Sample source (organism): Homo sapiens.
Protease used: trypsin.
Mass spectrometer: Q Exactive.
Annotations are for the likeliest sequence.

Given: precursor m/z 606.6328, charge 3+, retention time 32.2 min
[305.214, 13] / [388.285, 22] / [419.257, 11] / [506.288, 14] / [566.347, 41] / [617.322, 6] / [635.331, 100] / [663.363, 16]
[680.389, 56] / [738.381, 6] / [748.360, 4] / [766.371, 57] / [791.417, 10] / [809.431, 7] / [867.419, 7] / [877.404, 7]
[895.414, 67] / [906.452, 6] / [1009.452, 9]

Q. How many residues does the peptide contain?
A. It contains 10 residues.

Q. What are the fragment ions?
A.
mz,ion
566.347,y2
680.389,y3
809.431,y4
419.257,b1
506.288,b2
635.331,b3
766.371,b4
895.414,b5
1009.452,b6
663.363,y3-NH3
791.417,y4-H2O
906.452,y5-NH3
617.322,b3-H2O
748.360,b4-H2O
877.404,b5-H2O
738.381,a4
867.419,a5
305.214,whole tag

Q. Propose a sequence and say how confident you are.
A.
- [TMTpro]-NSEMENENDK[TMTpro], probability 0.99

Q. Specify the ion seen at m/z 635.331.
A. The peak at m/z 635.331 is b3: the first 3 residues (NSE), charge 1+.

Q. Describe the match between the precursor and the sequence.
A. Referenced to the computed m/z of 606.6326, the error is +0.4 ppm.

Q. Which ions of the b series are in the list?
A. b1, b2, b3, b4, b5 and b6.